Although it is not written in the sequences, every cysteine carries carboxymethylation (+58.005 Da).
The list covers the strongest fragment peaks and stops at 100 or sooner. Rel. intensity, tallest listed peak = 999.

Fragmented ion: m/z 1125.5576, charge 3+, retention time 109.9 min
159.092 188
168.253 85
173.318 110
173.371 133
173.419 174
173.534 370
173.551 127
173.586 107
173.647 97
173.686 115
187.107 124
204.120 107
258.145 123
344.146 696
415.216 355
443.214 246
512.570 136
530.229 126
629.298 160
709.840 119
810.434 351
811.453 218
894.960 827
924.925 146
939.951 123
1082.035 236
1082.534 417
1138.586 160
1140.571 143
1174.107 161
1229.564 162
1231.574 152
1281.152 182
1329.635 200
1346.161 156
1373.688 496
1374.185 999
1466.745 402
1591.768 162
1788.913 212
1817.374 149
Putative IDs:
  IDDVWGENVALSWTPPKDDGNAAITGYTIQK (very likely, 90%)
Modifications: none | Theoretical neutral mass: 3373.6467 Da | Precursor mass error: +1.3 ppm | Intensity explained: 62% | Bonds covered: 8 of 30 | Precursor neutral mass: 3373.651 Da
Ion assignments: 159.092 -> imm(W), 258.145 -> y2-NH3, 344.146 -> b3, 415.216 -> a4, 443.214 -> b4, 629.298 -> b5, 810.434 -> y7, 894.960 -> y17++, 1082.035 -> y20++, 1082.534 -> y20++ isotope, 1138.586 -> y21++, 1174.107 -> y22++, 1373.688 -> y26++, 1374.185 -> y26++ isotope, 1466.745 -> y27++, 1788.913 -> y17

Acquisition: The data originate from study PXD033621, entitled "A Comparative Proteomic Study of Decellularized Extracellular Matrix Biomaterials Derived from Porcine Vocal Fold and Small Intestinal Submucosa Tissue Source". Sample from Sus scrofa. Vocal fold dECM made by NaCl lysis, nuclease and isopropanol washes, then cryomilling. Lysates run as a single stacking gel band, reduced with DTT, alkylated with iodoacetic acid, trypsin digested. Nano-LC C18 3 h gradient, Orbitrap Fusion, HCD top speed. Sample details: material: vocal fold; treatment: native (not decellularized). Proteins were cut into peptides with trypsin. Data were collected on Orbitrap Fusion.